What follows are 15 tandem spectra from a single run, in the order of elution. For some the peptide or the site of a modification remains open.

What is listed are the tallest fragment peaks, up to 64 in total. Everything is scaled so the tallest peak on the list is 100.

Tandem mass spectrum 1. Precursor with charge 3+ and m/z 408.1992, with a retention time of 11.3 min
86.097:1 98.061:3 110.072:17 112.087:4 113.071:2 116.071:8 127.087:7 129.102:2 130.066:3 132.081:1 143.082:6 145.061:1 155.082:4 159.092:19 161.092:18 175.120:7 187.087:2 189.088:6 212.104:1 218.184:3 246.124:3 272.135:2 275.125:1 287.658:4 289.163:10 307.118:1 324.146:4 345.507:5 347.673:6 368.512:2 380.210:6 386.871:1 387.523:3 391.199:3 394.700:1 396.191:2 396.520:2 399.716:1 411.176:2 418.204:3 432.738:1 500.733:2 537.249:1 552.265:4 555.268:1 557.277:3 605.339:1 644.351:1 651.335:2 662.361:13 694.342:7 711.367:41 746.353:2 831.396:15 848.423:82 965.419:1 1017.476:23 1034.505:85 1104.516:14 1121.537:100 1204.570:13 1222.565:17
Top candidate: unidentified

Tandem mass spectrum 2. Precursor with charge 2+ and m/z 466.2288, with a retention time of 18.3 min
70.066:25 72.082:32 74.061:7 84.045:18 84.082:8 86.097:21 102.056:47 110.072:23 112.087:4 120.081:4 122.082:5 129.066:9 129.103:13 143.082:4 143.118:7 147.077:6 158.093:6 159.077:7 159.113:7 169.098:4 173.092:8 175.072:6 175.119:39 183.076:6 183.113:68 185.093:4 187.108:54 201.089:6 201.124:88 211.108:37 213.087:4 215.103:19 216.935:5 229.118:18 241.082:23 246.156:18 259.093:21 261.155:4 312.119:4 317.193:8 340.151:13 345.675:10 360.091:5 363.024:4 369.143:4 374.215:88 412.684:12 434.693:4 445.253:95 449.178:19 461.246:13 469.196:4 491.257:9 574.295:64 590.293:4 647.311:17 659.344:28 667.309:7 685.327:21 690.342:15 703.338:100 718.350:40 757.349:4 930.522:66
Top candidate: EVEEAGAAR
Estimated probability: 99%
Source protein: A disintegrin and metalloproteinase with thrombospondin motifs 17 (ADAMTS17, Q8TE56)
What each peak is: [(703.338, "y7"), (445.253, "y5"), (201.124, "a2"), (374.215, "y4"), (574.295, "y6"), (102.056, "a1"), (175.119, "y1"), (211.108, "b2-H2O"), (72.082, "immonium V"), (241.082, "int. EE-H2O"), (259.093, "int. EE"), (685.327, "y7-H2O"), (229.118, "b2"), (246.156, "y2"), (84.045, "immonium E-H2O"), (340.151, "b3-H2O"), (129.066, "int. AG"), (317.193, "y3"), (173.092, "int. EA-CO"), (201.089, "int. EA"), (183.076, "int. EA-H2O"), (158.093, "y1-NH3"), (112.087, "immonium R-NH3"), (469.196, "b4-H2O"), (143.082, "int. AA")]

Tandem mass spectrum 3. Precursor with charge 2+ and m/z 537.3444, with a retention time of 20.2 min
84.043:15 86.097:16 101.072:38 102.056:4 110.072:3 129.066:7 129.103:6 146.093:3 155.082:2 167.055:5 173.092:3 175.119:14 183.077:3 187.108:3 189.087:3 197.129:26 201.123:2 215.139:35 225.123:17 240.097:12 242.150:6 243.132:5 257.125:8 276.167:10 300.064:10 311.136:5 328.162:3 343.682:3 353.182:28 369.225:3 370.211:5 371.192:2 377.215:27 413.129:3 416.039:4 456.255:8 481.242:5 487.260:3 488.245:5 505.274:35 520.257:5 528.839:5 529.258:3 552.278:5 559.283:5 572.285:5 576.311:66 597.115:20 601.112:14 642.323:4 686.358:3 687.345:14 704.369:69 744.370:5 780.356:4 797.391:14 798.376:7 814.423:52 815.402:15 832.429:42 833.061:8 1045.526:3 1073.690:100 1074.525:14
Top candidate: unassigned
Some peaks fit a peptide that may have been co-isolated: ELQQAQTTR, 2+, precursor 537.78. Ions: y1 175.119, b2 243.132, y2 276.167, b3 371.192, y3 377.215, y4 505.274, y5 576.311, y6 704.369, y7 832.429

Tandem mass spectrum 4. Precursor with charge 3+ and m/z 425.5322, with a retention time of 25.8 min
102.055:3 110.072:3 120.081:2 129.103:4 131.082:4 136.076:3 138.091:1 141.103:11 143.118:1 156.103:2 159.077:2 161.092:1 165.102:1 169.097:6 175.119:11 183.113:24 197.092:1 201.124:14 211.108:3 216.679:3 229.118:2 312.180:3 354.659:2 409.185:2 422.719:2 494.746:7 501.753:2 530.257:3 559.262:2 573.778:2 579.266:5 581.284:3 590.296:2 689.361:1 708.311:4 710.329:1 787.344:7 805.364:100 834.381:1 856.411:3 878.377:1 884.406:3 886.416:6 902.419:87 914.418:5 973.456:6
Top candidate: unknown

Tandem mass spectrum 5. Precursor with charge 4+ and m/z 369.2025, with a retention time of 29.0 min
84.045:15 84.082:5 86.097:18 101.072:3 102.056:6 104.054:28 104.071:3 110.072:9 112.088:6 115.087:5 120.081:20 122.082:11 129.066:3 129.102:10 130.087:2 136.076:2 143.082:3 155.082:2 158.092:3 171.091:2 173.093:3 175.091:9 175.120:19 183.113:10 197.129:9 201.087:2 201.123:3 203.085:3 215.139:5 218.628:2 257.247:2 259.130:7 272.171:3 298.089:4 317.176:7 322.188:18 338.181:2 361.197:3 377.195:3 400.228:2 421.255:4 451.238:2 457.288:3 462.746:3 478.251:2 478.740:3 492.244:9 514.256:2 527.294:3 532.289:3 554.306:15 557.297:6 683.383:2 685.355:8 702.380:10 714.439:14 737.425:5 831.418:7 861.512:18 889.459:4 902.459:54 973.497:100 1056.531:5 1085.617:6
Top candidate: no peptide assigned

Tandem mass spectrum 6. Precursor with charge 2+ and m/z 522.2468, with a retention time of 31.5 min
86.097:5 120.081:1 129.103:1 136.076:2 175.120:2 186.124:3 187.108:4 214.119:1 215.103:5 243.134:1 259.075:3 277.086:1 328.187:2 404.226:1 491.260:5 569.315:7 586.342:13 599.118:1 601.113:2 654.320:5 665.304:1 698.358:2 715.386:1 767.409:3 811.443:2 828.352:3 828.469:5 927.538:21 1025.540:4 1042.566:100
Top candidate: EM(ox)IYSGATR
Estimated probability: 90%
Source protein: Fibronectin type-III domain-containing protein 3A (FNDC3A, Q9Y2H6)
What each peak is: [(86.097, "immonium L/I"), (654.320, "y6"), (491.260, "y5"), (767.409, "y7"), (259.075, "b2-H2O"), (175.120, "y1"), (136.076, "immonium Y"), (404.226, "y4"), (277.086, "b2")]

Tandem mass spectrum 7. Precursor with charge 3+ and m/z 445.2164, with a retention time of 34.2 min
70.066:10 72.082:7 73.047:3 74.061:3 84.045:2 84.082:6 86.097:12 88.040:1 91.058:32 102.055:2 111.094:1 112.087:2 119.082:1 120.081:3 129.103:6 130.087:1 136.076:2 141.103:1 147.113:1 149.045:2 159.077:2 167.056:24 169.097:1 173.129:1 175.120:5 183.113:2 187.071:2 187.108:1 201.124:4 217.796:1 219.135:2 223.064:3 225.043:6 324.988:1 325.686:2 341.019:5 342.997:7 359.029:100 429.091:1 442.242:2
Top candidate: no confident match

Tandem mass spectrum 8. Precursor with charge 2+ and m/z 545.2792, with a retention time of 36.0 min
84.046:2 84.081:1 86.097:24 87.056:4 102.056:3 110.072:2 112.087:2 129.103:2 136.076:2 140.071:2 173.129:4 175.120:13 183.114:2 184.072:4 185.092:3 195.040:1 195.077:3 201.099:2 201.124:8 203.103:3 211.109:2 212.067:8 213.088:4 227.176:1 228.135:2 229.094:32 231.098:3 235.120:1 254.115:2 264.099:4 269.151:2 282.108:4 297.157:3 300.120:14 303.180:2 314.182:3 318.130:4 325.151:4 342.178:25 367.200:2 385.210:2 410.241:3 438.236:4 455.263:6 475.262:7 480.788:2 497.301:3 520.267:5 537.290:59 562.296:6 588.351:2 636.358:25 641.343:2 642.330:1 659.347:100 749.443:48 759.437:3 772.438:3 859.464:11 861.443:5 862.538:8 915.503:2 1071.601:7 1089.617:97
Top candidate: ETSLPSGSGVR
Estimated probability: 90%
Source protein: Ubiquitin carboxyl-terminal hydrolase 51 (USP51, Q70EK9)
What each peak is: [(659.347, "y7"), (86.097, "immonium L/I"), (300.120, "b3-H2O"), (175.120, "y1"), (859.464, "y9"), (475.262, "y5"), (562.296, "y6"), (318.130, "b3"), (213.088, "b2-H2O"), (203.103, "a2"), (102.056, "a1"), (314.182, "y3-NH3"), (231.098, "b2"), (772.438, "y8"), (112.087, "immonium R-NH3"), (385.210, "int. SLPS"), (641.343, "y7-H2O"), (84.046, "immonium E-H2O")]

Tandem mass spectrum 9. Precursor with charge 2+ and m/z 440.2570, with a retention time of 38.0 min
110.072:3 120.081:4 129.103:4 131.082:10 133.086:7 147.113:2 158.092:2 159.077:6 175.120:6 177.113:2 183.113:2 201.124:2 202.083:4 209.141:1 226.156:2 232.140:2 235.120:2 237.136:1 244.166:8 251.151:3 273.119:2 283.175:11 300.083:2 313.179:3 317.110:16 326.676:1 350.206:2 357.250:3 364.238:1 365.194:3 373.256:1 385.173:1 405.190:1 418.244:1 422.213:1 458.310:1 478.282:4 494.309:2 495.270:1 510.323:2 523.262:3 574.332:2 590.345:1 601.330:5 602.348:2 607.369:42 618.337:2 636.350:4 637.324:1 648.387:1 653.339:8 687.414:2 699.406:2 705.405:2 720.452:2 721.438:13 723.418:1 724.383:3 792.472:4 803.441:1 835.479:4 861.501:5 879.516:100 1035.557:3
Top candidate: SANLHLPK
Estimated probability: 95%
Source protein: Alpha-1-antiproteinase (SERPINA1, P34955)
What each peak is: [(721.438, "y6"), (131.082, "a2"), (244.166, "y2"), (159.077, "b2"), (129.103, "y1-H2O"), (792.472, "y7"), (636.350, "b6"), (110.072, "immonium H"), (523.262, "b5"), (357.250, "y3"), (494.309, "y4"), (147.113, "y1"), (618.337, "b6-H2O"), (273.119, "b3"), (226.156, "y2-H2O"), (495.270, "a5")]

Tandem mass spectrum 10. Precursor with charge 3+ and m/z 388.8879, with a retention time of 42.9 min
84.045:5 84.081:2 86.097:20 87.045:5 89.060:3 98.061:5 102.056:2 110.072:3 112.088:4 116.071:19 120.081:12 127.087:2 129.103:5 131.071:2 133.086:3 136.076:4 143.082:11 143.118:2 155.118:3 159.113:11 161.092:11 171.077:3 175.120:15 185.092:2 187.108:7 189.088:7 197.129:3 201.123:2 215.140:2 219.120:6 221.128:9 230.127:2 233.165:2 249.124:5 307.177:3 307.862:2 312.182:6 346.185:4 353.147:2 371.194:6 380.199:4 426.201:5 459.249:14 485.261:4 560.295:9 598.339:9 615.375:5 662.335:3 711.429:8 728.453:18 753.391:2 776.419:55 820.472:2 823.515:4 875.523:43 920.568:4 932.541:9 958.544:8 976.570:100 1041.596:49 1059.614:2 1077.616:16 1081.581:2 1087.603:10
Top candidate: unidentified

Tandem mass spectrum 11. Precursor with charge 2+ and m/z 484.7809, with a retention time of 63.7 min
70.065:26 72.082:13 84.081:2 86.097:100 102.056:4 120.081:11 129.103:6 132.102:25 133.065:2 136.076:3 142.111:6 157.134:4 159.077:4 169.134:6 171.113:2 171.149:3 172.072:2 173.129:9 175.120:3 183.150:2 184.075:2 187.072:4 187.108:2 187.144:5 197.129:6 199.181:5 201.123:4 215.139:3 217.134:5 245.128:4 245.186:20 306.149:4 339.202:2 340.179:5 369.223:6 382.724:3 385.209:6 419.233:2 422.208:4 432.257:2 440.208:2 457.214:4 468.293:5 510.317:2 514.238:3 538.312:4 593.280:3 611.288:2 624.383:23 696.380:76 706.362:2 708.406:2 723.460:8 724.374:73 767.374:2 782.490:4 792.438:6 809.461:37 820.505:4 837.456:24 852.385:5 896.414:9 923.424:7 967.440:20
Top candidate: GENRGPILL
Estimated probability: 80%
What each peak is: [(86.097, "immonium L/I"), (696.380, "a7"), (724.374, "b7"), (809.461, "a8"), (70.065, "immonium P"), (132.102, "y1"), (837.456, "b8"), (245.186, "y2"), (306.149, "b6 2+"), (782.490, "y7"), (457.214, "b4"), (187.072, "b2"), (102.056, "immonium E"), (159.077, "a2"), (593.280, "b6-H2O"), (514.238, "b5"), (706.362, "b7-H2O"), (611.288, "b6"), (419.233, "b8 2+")]
Probably co-isolated: FPVGVVPPR, 2+, precursor 484.29. Ions: y1 175.120, b2 245.128, y3 369.223, y4 468.293, y6 624.383, y8 820.505

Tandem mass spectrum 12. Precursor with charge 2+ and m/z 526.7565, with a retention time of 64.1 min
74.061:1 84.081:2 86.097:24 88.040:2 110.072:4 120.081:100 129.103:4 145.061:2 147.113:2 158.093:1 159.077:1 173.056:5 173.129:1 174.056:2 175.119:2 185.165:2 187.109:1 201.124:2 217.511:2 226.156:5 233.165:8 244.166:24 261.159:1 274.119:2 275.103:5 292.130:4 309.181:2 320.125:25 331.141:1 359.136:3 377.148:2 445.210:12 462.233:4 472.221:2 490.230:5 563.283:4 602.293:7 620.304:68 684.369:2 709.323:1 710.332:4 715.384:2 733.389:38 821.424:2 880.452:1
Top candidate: none found

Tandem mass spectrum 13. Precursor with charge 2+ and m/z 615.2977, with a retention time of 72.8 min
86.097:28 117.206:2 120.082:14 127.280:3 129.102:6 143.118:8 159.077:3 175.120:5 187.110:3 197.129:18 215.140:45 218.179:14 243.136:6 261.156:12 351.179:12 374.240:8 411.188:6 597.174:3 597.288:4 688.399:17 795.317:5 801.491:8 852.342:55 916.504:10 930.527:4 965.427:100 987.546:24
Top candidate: none found

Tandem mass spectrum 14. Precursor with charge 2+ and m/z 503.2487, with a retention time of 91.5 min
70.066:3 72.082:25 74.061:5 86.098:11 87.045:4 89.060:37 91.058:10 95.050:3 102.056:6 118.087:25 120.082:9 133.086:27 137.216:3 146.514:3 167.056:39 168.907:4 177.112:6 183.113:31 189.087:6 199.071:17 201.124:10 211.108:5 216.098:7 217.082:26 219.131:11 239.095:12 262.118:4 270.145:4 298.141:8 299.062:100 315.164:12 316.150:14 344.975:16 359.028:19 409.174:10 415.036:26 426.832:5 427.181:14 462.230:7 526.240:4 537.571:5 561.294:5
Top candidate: (pyro)-QVSEVFNTV
Estimated probability: 90%
Source protein: Ras-related protein Rab-17 (RAB17, Q9H0T7)
What each peak is: [(183.113, "a2"), (72.082, "immonium V"), (118.087, "y1"), (427.181, "b4"), (316.150, "y3-NH3"), (315.164, "y3-H2O"), (219.131, "y2"), (409.174, "b4-H2O"), (201.124, "y2-H2O"), (120.082, "immonium F"), (298.141, "b3"), (462.230, "y4-H2O"), (102.056, "immonium E"), (74.061, "immonium T"), (561.294, "y5-H2O"), (211.108, "b2"), (526.240, "b5"), (270.145, "a3")]

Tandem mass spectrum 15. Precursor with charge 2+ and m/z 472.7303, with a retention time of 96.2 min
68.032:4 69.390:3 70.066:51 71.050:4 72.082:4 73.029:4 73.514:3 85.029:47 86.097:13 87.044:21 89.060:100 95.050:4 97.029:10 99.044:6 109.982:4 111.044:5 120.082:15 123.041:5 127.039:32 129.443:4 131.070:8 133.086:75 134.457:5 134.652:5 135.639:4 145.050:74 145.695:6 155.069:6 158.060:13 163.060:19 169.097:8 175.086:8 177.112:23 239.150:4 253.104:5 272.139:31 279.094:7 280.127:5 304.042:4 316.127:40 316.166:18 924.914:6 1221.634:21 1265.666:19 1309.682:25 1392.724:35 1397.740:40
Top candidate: no confident match

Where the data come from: Taxonomy: Homo sapiens. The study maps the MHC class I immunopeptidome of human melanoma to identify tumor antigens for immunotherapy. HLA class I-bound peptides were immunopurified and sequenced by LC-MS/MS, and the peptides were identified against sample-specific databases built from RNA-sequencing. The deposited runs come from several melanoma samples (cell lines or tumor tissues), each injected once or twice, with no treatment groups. The sample: extract: MHC class I immunoprecipitated peptides. The samples were not digested with a protease. Acquisition instrument: orbitrap.